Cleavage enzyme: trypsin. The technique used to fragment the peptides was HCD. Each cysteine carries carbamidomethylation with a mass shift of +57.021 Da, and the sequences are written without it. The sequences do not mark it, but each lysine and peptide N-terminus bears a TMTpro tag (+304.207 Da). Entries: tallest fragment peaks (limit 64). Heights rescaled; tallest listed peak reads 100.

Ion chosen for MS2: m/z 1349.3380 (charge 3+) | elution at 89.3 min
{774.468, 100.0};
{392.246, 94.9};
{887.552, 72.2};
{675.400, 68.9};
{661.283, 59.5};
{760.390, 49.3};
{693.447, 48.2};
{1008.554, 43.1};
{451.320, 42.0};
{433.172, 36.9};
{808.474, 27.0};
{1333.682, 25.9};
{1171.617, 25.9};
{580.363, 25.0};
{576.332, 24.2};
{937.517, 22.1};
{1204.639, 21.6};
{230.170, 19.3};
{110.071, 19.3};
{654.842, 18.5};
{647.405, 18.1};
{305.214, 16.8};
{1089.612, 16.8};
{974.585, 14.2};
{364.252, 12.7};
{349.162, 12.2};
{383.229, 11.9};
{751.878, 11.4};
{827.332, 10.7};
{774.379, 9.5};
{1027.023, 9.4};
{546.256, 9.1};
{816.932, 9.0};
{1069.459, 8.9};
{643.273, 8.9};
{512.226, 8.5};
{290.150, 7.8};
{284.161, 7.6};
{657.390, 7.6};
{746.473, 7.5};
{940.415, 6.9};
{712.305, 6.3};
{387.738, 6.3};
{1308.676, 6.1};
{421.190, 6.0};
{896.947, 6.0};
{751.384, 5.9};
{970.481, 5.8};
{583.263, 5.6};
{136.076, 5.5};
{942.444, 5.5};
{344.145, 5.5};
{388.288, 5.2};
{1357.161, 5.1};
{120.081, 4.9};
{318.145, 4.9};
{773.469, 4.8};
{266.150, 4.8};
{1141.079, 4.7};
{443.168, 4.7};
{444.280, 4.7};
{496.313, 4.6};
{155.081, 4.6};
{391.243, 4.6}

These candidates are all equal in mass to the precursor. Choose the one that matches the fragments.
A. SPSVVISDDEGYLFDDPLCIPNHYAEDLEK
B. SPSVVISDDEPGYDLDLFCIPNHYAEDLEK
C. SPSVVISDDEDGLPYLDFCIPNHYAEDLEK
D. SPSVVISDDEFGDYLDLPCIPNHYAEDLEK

The answer is SPSVVISDDEPGYDLDLFCIPNHYAEDLEK, option B.

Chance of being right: 0.99
Annotated peaks: Imm-H (110.071) | Imm-F (120.081) | Imm-Y (136.076) | int PG (155.081) | int PSV-H2O (266.150) | int PSV (284.161) | cleaved tag (305.214) | int PGY (318.145) | int DLD (344.145) | int PNH (349.162) | a1 (364.252) | int PSVV (383.229) | b1 (392.246) | int LFC (421.190) | int PGYD (433.172) | y1 (451.320) | int PSVVI (496.313) | int PNHY (512.226) | int PGYDL (546.256) | b3 (576.332) | y2 (580.363) | int PNHYA (583.263) | a4 (647.405) | y8^2+ (654.842) | b4-H2O (657.390) | int PGYDLD (661.283) | b4 (675.400) | y3 (693.447) | int PNHYAE (712.305) | a5 (746.473) | y10-H2O^2+ (751.384) | y10-NH3^2+ (751.878) | y10^2+ (760.390) | b5 (774.468) | y4 (808.474) | y11^2+ (816.932) | b6 (887.552) | y12^2+ (896.947) | y5 (937.517) | y13^2+ (970.481) | b7 (974.585) | y6 (1008.554) | y14^2+ (1027.023) | b8 (1089.612) | y16^2+ (1141.079) | y7 (1171.617) | b9 (1204.639) | y8 (1308.676) | b10 (1333.682) | y20^2+ (1357.161)